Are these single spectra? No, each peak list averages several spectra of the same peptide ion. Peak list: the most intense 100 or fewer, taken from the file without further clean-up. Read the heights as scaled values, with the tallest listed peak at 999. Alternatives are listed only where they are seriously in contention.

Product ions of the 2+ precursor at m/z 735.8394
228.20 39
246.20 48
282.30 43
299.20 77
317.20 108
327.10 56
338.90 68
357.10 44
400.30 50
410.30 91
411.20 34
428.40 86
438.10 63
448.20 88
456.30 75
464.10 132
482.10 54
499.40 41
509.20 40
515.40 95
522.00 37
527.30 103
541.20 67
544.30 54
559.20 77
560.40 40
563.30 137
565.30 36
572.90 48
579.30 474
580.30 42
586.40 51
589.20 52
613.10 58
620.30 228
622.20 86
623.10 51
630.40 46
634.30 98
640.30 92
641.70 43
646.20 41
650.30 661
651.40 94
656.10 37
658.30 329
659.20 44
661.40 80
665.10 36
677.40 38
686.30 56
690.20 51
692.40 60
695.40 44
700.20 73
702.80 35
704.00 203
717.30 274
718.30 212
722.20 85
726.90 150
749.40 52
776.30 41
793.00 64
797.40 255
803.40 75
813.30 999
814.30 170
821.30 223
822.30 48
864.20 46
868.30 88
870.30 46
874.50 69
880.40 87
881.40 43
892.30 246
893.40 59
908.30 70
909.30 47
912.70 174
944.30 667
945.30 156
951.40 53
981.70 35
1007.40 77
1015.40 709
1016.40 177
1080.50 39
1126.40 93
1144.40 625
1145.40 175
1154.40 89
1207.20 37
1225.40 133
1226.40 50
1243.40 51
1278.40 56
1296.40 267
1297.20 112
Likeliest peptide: VGAVEAMYADM[+15.9949]AAR
Conf.: 99%
Molecular formula: C61H99N17O21S2; Cleavages seen: 11 of 13; Order taken from the database: V1-A3
Fragment ions: 246.20 = y(2)+ | 317.20 = y(3)+ | 327.10 = b(4)+ | 438.10 = b(5)-H2O+ | 456.30 = b(5)+ | 464.10 = y(4)+ | 509.20 = b(6)-H2O+ | 527.30 = b(6)+ | 579.30 = y(5)+ | 580.30 = y(5)+ isotope | 622.20 = y(11)++ | 640.30 = b(7)-H2O+ | 650.30 = y(6)+ | 651.40 = y(6)+ isotope | 658.30 = b(7)+ | 659.20 = b(7)+ isotope | 726.90 = precursor-H2O++ | 803.40 = b(8)-H2O+ | 813.30 = y(7)+ | 814.30 = y(7)+ isotope | 821.30 = b(8)+ | 822.30 = b(8)+ isotope | 892.30 = b(9)+ | 893.40 = b(9)+ isotope | 944.30 = y(8)+ | 945.30 = y(8)+ isotope | 1007.40 = b(10)+ | 1015.40 = y(9)+ | 1016.40 = y(9)+ isotope | 1126.40 = y(10)-H2O+ or a(11)+ | 1144.40 = y(10)+ | 1145.40 = y(10)+ isotope | 1154.40 = b(11)+ | 1225.40 = b(12)+ | 1243.40 = y(11)+ | 1278.40 = b(13)-H2O+ | 1296.40 = b(13)+

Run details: The biological material was derived from Schizosaccharomyces pombe. Fragmentation used: CID. Fragment masses are of low resolution, good to about 0.5 m/z.